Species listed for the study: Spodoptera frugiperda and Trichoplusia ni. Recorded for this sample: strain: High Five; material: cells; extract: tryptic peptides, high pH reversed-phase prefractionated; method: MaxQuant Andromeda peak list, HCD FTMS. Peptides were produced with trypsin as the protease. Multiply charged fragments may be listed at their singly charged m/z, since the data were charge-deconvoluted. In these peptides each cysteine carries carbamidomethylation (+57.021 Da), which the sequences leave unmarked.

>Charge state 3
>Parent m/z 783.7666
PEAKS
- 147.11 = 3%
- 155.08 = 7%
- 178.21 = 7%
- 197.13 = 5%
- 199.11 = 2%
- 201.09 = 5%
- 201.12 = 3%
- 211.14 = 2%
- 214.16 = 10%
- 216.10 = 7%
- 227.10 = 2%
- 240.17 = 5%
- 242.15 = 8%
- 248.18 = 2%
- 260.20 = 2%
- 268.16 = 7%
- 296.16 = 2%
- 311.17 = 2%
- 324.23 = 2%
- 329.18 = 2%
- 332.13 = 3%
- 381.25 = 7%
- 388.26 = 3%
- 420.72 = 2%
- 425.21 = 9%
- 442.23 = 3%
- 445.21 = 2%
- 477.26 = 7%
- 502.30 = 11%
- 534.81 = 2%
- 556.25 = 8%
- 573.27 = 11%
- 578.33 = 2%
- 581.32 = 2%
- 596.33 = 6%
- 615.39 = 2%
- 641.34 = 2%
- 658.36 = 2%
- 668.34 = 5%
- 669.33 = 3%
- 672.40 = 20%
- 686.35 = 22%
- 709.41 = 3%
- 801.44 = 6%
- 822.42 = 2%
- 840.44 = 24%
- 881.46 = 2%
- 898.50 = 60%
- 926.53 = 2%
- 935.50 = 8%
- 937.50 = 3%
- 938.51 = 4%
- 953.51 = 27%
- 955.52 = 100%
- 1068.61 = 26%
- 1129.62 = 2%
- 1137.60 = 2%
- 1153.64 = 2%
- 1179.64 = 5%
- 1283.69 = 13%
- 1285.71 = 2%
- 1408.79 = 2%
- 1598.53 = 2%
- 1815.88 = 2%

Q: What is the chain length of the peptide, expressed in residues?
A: 22 residues in total.

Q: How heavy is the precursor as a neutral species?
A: Using (m/z − 1.00728) × 3, the mass is 2348.278 Da.

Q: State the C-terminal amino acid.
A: It is lysine (K).

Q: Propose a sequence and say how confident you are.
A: QIAEMLPGILSQLGPEGLNQLK, confident

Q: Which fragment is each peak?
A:
y1	147.11
internal-PG	155.08
internal-PE-CO	199.11
internal-AE	201.09
internal-LS	201.12
internal-LP	211.14
a2	214.16
internal-SQ	216.10
internal-PE	227.10
b2	242.15
y2	260.20
internal-LPG	268.16
b3-NH3	296.16
internal-LSQ-H2O	311.17
internal-LSQ	329.18
internal-AEM	332.13
internal-LPGI	381.25
y3	388.26
b4-NH3	425.21
b4	442.23
internal-IAEM	445.21
y4	502.30
y10^2	534.81
b5-NH3	556.25
b5	573.27
y5	615.39
a6	658.36
b6-H2O	668.34
b6-NH3	669.33
y6	672.40
b6	686.35
y7	801.44
b8-H2O	822.42
b8	840.44
y8-NH3	881.46
y8	898.50
b9-H2O	935.50
y9-H2O	937.50
y9-NH3	938.51
b9	953.51
y9	955.52
y10	1068.61
b11	1153.64
y11-NH3	1179.64
y12	1283.69